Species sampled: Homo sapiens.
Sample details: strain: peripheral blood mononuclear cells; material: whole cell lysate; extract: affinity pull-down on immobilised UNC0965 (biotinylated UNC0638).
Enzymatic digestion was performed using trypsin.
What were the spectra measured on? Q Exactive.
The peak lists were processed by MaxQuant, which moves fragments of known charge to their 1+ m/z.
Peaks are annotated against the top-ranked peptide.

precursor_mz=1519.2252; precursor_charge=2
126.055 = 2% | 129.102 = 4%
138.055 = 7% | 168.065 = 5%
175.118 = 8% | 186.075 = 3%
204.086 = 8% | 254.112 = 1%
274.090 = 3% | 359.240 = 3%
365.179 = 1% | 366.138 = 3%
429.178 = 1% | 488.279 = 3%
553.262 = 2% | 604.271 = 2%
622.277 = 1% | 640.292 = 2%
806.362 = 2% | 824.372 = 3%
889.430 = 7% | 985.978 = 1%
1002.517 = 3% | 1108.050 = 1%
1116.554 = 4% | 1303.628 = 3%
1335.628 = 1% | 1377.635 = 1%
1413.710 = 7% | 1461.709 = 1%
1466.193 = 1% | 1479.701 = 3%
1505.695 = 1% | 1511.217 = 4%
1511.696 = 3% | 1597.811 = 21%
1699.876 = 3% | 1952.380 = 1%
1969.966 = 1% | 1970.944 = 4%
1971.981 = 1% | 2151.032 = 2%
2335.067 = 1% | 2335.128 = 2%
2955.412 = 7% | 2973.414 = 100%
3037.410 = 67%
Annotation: {"175.118": "y1", "359.240": "y3", "488.279": "y4", "889.430": "y8", "1002.517": "y9", "1116.554": "y10", "1413.710": "y13", "1597.811": "y15", "1969.966": "y19", "553.262": "b5", "640.292": "b6", "824.372": "b8", "622.277": "b6-18", "806.362": "b8-18", "3037.410": "precursor", "429.178": "int PSPM[Oxidation]"}
Assignment: [Gln->pyro-Glu]-QEKPSSPSPM[Oxidation]PSSTPSPSLNLGNTEEAIR, fairly confident, 90%
Molecular formula: C127H205N35O49S | Theoretical neutral mass: 3036.4346 Da | Mass error: +0.4 ppm | Intensity explained: 43% | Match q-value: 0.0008 | Taxon: Homo sapiens | Precursor neutral mass: 3036.436 Da